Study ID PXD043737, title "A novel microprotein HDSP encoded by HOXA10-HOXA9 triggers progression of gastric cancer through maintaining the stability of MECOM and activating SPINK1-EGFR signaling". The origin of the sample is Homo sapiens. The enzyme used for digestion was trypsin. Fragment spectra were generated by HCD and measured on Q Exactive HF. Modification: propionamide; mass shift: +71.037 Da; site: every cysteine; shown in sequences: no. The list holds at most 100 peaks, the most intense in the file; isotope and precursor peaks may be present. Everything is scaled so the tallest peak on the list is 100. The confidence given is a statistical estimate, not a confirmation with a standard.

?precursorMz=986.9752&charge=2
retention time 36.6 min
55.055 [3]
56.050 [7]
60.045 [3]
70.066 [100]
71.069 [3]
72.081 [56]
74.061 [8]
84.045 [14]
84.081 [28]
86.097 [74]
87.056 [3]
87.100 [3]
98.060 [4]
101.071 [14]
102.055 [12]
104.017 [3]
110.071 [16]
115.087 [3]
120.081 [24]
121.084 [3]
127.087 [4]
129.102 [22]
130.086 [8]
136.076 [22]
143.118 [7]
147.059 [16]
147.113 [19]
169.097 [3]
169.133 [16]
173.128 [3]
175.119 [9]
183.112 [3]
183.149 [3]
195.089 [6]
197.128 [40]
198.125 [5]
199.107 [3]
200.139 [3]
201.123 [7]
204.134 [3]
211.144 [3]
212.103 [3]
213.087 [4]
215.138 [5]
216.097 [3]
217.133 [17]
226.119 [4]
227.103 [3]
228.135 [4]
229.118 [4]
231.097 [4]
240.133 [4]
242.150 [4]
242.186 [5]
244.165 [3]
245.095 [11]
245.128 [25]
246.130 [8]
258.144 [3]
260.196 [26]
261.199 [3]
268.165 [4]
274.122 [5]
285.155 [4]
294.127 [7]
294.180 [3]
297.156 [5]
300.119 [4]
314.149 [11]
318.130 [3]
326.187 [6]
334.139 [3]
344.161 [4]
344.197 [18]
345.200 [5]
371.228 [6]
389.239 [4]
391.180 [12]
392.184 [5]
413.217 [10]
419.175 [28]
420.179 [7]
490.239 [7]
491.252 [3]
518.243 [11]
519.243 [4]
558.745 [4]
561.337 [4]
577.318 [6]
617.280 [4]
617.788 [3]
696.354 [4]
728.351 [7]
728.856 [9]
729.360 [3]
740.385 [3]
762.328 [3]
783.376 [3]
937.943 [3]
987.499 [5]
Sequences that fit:
1. VPFCPM[+15.9949]VGSEVYSTEIK | 0.99
PTMs: oxidation on M6
Molecular formula: C88H137N19O28S2
Monoisotopic mass: 1971.9322 Da
Share of listed intensity explained: 73%
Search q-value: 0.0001
Species: Homo sapiens
Residues whose order the peaks leave open: V1-P2, P5-M6, V7-V11, S13-T14
Labelled peaks: y1 at 147.11, y2 at 260.20, y3 at 389.24, y5 at 577.32, y6 at 740.39, y13 2+ at 728.35, b2 at 197.13, b3 at 344.20, b4 at 518.24, b6 at 762.33, y1-H2O at 129.10, y1-NH3 at 130.09, y2-H2O at 242.19, y3-H2O at 371.23, y13-CH4SO 2+ at 696.35, b3-H2O at 326.19, a2 at 169.13, int EV-CO at 201.12, int TE-H2O at 213.09, int PF-CO at 217.13, int EV at 229.12, int TE at 231.10, int PM[+15.9949] at 245.10, int PF at 245.13, int STE-H2O at 300.12, int STE at 318.13, int PM[+15.9949]V at 344.16, int EVY at 392.18, int PFC at 419.18, Imm-S at 60.05, Imm-P at 70.07, Imm-V at 72.08, Imm-T at 74.06, Imm-E-H2O at 84.05, Imm-K-NH3 at 84.08, Imm-L/I at 86.10, Imm-E at 102.06, Imm-F at 120.08, Imm-Y at 136.08, Imm-P 13C at 71.07, Imm-L/I 13C at 87.10, Imm-F 13C at 121.08, int PF 13C at 246.13, y2 13C at 261.20, b3 13C at 345.20, int PFC 13C at 420.18, b4 13C at 519.24, y13 2+ 13C at 728.86, y13 2+ 13C2 at 729.36